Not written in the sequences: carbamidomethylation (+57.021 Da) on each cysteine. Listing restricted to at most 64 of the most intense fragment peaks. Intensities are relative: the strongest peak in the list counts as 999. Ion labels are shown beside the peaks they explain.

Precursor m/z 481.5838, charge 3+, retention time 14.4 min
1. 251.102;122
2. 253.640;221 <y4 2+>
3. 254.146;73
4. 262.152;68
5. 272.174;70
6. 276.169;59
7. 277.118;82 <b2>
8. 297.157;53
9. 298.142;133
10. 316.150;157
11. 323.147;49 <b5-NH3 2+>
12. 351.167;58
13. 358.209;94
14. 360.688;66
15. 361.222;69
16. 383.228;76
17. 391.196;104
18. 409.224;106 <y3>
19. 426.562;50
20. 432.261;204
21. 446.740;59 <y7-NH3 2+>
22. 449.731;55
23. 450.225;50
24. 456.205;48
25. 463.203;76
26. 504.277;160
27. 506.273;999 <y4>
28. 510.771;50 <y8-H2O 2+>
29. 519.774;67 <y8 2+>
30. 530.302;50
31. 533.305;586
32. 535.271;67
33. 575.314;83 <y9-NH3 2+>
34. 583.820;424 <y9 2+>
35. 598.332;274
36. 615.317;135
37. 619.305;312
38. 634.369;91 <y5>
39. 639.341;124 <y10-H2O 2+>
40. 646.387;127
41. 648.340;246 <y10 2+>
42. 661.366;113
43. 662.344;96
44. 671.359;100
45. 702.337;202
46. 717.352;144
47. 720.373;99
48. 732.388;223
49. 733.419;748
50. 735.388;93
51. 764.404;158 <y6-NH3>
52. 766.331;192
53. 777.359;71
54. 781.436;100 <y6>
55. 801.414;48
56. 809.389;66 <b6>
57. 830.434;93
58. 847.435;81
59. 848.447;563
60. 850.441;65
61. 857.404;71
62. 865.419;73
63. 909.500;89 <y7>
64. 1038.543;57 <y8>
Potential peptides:
  FEKEQFKPYAR, 99%
Modifications: none
Precursor mass error: -4.0 ppm
Share of listed intensity explained: 32%
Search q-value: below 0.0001
Residues the ladder does not order: Y9-R11
Apparently also in the isolation window: IDSLTAVSR (2+, m/z 481.27): y2 at 262.152 | b3 at 316.150 | y3 at 361.222 | y5 at 533.305 | y6 at 646.387 | y7 at 733.419 | y8 at 848.447

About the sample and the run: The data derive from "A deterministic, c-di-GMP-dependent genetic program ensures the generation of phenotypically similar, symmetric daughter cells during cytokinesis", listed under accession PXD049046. In terms of species, the sample is from Myxococcus xanthus. Sample details: material: cells; treatment: biotin 100 µM and cephalexin 35 µg/ml; time: 4 h; medium: 1% CTT liquid medium; extract: streptavidin enrichment of biotinylated proteins, on-bead tryptic digest. The sample was digested using trypsin. These are HCD spectra acquired on Orbitrap Exploris 480.